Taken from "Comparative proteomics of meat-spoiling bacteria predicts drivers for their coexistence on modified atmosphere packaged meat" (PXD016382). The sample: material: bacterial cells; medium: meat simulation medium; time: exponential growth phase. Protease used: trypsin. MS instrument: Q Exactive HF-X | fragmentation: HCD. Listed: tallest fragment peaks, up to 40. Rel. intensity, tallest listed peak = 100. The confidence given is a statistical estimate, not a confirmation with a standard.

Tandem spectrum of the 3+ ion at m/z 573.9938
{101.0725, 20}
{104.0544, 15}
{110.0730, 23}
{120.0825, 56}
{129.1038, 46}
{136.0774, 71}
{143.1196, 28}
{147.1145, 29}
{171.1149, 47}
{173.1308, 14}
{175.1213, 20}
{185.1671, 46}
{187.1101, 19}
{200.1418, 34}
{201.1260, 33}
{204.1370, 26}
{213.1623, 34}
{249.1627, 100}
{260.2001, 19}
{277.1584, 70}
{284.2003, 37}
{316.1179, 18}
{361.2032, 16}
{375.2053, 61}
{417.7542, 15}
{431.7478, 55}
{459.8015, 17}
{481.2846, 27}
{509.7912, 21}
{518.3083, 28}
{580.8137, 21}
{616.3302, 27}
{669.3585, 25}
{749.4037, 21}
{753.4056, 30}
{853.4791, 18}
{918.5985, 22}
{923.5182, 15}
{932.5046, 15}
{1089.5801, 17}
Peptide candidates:
1. LYIVAAGTSYHAGLVGK - 0.90
Elemental formula: C80H126N20O22 | Precursor error: +13.9 ppm | Bond coverage: 6 of 16 | Measured neutral mass: 1718.960 Da
Peak identities:
{101.0725, 20} n/a
{104.0544, 15} n/a
{110.0730, 23} immonium H
{120.0825, 56} n/a
{129.1038, 46} y1-H2O
{136.0774, 71} immonium Y
{143.1196, 28} n/a
{147.1145, 29} y1
{171.1149, 47} n/a
{173.1308, 14} n/a
{175.1213, 20} n/a
{185.1671, 46} n/a
{187.1101, 19} y2-NH3
{200.1418, 34} n/a
{201.1260, 33} n/a
{204.1370, 26} y2
{213.1623, 34} n/a
{249.1627, 100} a2
{260.2001, 19} n/a
{277.1584, 70} b2
{284.2003, 37} internal IVA
{316.1179, 18} n/a
{361.2032, 16} n/a
{375.2053, 61} n/a
{417.7542, 15} n/a
{431.7478, 55} n/a
{459.8015, 17} n/a
{481.2846, 27} n/a
{509.7912, 21} n/a
{518.3083, 28} n/a
{580.8137, 21} y12++
{616.3302, 27} y13++
{669.3585, 25} n/a
{749.4037, 21} n/a
{753.4056, 30} n/a
{853.4791, 18} n/a
{918.5985, 22} n/a
{923.5182, 15} n/a
{932.5046, 15} n/a
{1089.5801, 17} y11